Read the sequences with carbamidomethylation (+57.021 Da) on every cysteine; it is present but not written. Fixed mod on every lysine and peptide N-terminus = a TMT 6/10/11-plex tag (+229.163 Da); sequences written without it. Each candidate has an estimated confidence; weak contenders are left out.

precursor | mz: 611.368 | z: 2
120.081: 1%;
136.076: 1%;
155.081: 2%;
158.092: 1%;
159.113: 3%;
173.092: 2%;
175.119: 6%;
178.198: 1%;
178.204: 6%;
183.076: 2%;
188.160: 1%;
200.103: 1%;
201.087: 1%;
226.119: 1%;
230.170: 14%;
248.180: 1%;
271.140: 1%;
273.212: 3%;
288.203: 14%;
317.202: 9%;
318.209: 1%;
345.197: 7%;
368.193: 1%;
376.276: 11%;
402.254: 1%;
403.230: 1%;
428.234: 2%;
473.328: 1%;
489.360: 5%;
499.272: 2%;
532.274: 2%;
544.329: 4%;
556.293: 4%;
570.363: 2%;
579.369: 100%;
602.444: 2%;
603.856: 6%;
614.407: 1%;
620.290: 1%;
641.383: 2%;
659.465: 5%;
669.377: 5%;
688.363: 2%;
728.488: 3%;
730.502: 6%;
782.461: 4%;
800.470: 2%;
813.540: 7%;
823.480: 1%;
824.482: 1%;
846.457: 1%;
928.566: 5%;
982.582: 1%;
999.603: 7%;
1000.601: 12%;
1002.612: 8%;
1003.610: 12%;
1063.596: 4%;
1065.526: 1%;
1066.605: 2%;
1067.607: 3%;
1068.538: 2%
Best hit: DM(ox)AGLLK
Chance of being right: 99%
Theoretical neutral mass: 1220.7204 Da | Matched intensity: 57% | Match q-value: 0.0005 | Precursor neutral mass: 1220.721 Da | Order not shown by the fragments: none
Peak annotations:
  376.276 y1
  489.360 y2
  602.444 y3
  659.465 y4
  730.502 y5
  345.197 b1
  620.290 b4
  846.457 b6
  813.540 y6-CH4SO
  428.234 b2-CH4SO
  499.272 b3-CH4SO
  556.293 b4-CH4SO
  669.377 b5-CH4SO
  782.461 b6-CH4SO
  317.202 a1
  579.369 precursor-CH4SO++
  230.170 tag ion

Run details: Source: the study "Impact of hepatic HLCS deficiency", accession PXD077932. The sample was prepared from Mus musculus. Sample conditions: run type: fraction series; material: liver; genotype: Hlcs floxed; time: 24 h fasted; tmt mix: eGFP-injected control and iCre-injected Hlcs liver knockout; fraction: 4. The proteins had been digested by trypsin. MS/MS on Orbitrap Fusion Lumos, fragmentation by HCD.